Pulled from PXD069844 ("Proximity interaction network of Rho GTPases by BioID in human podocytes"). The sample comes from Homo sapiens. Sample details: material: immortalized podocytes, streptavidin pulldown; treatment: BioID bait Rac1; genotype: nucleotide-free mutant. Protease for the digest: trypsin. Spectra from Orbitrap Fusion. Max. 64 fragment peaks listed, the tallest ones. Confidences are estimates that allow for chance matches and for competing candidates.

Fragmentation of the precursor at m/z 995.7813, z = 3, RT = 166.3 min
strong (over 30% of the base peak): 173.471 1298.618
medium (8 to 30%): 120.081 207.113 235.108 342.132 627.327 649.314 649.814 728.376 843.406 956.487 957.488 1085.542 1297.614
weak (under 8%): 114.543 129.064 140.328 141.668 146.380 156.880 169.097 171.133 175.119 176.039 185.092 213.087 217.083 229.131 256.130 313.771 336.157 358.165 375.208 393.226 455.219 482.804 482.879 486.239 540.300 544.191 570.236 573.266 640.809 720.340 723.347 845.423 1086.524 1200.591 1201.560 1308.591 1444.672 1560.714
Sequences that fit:
1. SFTPASFLEEDTTDFPDELDTSFFAR [0.90]
Modifications: none | Precursor error: -0.6 ppm | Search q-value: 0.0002 | Protein match: Inactive rhomboid protein 1 (RHBDF1, Q96CC6) | Position in protein: 240-265 | Protein's organism: Homo sapiens | Observed mass: 2984.322 Da | Stretches of unproven order: S1-F2, P4-D14, P16-D17, F24-A25
Assignments:
1298.618: y11 13C
843.406: y7
1297.614: y11
120.081: immonium F
728.376: y6
649.814: y11++ 13C
207.113: a2
649.314: y11++
235.108: b2
342.132: int. PDE
957.488: y8 13C
956.487: y8
627.327: y5
1085.542: y9
213.087: int. PD
336.157: b3
256.130: int. PAS
1444.672: y12
175.119: y1
455.219: int. PDEL
540.300: y4
720.340: b7-H2O
185.092: int. PD-CO
169.097: int. PA
486.239: b5-H2O
573.266: b6-H2O
393.226: y3
358.165: int. DEL
217.083: int. DT
229.131: y2-NH3